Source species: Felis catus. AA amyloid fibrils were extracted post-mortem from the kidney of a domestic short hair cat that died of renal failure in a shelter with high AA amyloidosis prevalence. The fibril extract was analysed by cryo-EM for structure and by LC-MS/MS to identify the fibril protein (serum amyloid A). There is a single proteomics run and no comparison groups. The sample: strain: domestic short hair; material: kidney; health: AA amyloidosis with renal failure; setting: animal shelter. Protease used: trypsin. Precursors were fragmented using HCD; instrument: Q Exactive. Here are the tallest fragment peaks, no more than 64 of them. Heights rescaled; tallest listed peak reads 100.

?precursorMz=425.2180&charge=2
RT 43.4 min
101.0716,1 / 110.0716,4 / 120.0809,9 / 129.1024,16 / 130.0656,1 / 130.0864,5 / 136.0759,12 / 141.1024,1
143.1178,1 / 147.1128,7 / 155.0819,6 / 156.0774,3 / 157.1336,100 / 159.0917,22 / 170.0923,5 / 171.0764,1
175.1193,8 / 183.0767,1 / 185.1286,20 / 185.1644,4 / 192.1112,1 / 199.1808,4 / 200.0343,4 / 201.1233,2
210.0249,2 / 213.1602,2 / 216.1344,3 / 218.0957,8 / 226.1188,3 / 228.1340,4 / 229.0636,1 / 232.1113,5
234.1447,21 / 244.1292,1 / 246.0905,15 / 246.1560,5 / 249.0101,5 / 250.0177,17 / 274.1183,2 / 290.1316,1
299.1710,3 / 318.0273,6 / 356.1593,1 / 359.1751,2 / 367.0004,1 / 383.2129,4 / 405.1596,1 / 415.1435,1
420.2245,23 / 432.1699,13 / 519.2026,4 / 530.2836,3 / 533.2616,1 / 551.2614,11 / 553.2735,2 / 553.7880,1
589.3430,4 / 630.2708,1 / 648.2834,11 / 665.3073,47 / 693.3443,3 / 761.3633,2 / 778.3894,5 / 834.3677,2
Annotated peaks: {"y(1)-H2O": 129.1024, "y(1)-NH3": 130.0864, "y(1)": 147.1128, "a(2)": 157.1336, "imm W": 159.0917, "b(2)": 185.1286, "y(2)-H2O": 216.1344, "NM-CO internal": 218.0957, "LN internal": 228.1340, "y(2)": 234.1447, "NM internal": 246.0905, "WS internal": 274.1183, "b(3)": 299.1710, "LNM internal": 359.1751, "MWS internal": 405.1596, "y(3)": 420.2245, "NMW internal": 432.1699, "NMWS internal": 519.2026, "y(4)": 551.2614, "y(5)-NH3": 648.2834, "y(5)": 665.3073, "y(6)-NH3": 761.3633, "y(6)": 778.3894}
Leading candidate: ALNMWSK
Chance of being right: 99%
Modified residues: none
Elemental formula: C38H60N10O10S
Mass error: -0.0 ppm
Explained intensity: 70%
Bond coverage: 6 of 6
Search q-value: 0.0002
Neutral mass: 848.421 Da
Order not shown by the fragments: none